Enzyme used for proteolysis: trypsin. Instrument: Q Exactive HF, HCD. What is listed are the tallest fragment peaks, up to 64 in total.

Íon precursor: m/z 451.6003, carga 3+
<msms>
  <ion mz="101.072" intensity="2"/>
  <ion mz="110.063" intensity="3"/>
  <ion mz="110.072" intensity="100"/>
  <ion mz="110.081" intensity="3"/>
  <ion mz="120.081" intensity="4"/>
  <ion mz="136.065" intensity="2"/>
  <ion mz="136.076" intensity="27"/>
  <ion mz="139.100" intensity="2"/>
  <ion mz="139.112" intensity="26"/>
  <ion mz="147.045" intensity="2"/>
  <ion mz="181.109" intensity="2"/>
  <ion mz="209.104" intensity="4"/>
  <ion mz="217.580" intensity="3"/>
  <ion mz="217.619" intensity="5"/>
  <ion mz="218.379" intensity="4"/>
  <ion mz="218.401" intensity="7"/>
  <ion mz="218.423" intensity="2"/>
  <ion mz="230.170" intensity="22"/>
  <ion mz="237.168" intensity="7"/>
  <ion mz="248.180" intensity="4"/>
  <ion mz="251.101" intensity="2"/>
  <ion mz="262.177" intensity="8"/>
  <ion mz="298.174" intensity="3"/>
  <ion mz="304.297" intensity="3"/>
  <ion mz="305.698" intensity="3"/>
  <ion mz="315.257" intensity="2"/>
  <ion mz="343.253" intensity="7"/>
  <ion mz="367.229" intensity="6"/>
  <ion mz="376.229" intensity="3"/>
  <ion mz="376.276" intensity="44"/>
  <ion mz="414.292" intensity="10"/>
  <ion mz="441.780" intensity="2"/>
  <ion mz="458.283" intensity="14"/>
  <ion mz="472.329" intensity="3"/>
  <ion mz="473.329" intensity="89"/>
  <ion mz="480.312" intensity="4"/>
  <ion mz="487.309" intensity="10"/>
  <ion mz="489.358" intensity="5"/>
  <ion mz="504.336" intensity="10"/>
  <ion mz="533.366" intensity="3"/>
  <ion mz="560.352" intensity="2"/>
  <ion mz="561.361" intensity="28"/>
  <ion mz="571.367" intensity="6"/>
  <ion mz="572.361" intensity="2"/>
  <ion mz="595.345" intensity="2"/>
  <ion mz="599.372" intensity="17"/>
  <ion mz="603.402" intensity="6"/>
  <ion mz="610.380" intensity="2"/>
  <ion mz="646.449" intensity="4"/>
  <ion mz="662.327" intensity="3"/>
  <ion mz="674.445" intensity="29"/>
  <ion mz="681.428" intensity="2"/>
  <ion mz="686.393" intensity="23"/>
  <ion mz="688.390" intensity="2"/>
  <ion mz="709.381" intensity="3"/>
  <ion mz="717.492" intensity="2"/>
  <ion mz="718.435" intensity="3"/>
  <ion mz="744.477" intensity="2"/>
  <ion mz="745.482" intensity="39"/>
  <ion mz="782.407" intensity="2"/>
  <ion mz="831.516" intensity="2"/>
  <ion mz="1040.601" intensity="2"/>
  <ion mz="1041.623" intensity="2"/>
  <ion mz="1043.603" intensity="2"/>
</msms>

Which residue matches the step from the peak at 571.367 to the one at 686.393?
The two peaks differ by 115.026; this matches aspartate (D), residue mass 115.027.

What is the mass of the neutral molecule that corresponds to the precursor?
Using (m/z − 1.00728) × 3, the mass is 1351.779 Da.

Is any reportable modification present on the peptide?
Yes, the peptide has a TMT 6/10/11-plex tag on the N-terminus and a TMT 6/10/11-plex tag on K7.

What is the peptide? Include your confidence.
[TMT6plex]-IDIDYQK[TMT6plex] (0.98)

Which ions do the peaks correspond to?
  101.072 Imm-Q
  136.076 Imm-Y
  230.170 intact tag
  315.257 a1
  343.253 b1
  376.276 y1
  458.283 b2
  487.309 y2-NH3
  504.336 y2
  571.367 b3
  686.393 b4
Likely also present: [TMT6plex]-LAFIAHPK[TMT6plex] (3+), giving b2 414.292, y2 473.329, b3 561.361, b4 674.445, y4 681.428, b5 745.482